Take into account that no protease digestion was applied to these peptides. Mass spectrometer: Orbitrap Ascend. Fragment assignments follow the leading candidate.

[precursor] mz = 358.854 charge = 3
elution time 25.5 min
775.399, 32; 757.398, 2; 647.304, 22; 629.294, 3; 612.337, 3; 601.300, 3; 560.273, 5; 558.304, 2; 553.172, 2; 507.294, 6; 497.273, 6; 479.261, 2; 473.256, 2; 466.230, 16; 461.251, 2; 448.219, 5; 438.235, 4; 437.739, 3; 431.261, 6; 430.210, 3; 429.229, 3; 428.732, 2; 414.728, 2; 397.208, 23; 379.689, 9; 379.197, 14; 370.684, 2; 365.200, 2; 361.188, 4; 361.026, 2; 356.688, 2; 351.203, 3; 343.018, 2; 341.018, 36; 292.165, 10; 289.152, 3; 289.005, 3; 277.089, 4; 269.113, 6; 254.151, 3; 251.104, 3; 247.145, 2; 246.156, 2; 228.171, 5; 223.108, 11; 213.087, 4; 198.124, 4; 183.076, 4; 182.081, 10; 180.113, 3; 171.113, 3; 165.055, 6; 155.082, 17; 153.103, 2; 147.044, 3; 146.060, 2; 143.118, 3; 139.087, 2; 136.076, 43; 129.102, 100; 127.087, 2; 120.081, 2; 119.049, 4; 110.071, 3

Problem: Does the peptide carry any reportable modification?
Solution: No modifications to list.

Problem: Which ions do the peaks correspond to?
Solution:
182.08,y1
269.11,y2
397.21,y3
560.27,y4
647.30,y5
775.40,y6
437.74,y7++
473.26,y8++
251.10,y2-H2O
379.20,y3-H2O
629.29,y5-H2O
379.69,y6-NH3++
428.73,y7-H2O++
183.08,b2-H2O
497.27,b5-H2O
438.24,b8-H2O++
466.23,internal SYKS
507.29,internal KSYK
136.08,imm. Y

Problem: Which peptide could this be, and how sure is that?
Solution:
* EAVKSYKSY: secure, 99%

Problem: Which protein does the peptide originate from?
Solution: 6-phosphofructo-2-kinase/fructose-2,6-bisphosphatase 2 (PFKFB2, O60825), residues 80 to 88.

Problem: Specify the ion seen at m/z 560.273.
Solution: m/z 560.273 is identified as y4, representing the last 4 residues (YKSY), charge 1+.

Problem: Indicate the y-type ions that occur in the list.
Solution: y1, y2, y3, y4, y5, y6, y7 and y8.